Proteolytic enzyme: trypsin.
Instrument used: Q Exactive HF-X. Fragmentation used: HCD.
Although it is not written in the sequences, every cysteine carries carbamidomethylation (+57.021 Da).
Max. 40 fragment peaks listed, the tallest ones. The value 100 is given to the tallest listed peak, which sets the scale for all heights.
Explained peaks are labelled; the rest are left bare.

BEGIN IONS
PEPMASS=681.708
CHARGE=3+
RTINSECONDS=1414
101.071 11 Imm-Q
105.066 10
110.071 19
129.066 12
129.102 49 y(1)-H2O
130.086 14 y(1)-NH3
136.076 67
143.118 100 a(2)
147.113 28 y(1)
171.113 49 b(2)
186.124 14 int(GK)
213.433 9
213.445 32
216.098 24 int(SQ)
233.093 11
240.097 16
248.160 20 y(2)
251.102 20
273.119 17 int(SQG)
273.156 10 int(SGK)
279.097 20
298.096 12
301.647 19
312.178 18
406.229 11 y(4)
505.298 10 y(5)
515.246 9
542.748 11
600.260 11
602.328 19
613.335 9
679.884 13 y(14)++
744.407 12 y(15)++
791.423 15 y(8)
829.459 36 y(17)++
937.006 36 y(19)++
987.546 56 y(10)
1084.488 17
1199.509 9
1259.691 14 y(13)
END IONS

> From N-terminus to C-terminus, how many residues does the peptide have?
Length: 21 residues.

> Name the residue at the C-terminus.
K (lysine).

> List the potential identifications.
AVSQGLEVSGKPVASQVASTK
Chance of being right: 99%
Alternatives: n/a

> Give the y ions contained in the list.
y1, y2, y4, y5, y8, y10, y13, y14, y15, y17 and y19.

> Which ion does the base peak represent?
It is a(2) at m/z 143.118: the first 2 residues (AV), charge 1+, minus CO.